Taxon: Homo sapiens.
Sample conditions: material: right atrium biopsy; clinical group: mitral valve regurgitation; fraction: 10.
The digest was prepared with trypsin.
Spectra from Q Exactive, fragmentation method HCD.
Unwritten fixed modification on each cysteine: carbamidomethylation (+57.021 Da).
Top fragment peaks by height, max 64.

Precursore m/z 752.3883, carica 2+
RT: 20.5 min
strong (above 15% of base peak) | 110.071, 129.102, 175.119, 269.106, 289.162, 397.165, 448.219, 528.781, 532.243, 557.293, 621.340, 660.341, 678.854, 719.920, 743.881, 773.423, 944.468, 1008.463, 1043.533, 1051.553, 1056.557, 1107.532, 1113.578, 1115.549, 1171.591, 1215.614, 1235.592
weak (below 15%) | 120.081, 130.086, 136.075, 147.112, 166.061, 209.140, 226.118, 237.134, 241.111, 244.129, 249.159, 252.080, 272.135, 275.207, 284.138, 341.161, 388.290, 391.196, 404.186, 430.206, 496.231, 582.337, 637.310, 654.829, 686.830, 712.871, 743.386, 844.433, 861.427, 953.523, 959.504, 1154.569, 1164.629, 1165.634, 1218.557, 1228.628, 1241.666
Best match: FDKGPWLKQDNR (99%)
Modified residues: none | Formula: C68H102N20O19 | Precursor error: -0.6 ppm | Matched intensity: 52% | Cleavages seen: 11 of 11 | Protein match: NADH dehydrogenase [ubiquinone] 1 alpha subcomplex subunit 10, mitochondrial (NDUFA10, O95299) | Location: 278-289 | Observed mass: 1502.762 Da
Peaks accounted for: 175.119 = y1; 289.162 = y2; 404.186 = y3; 532.243 = y4; 660.341 = y5; 773.423 = y6; 959.504 = y7; 1056.557 = y8; 528.781 = y8(2+); 1113.578 = y9; 557.293 = y9(2+); 1241.666 = y10; 621.340 = y10(2+); 678.854 = y11(2+); 391.196 = b3; 448.219 = b4; 844.433 = b7; 1215.614 = b10; 272.135 = y2-NH3; 430.206 = b4-H2O; 743.386 = precursor-H2O(2+); 244.129 = internal DK; 284.138 = internal PW; 341.161 = internal GPW; 120.081 = imm F; 743.881 = precursor-H2O(2+) M+1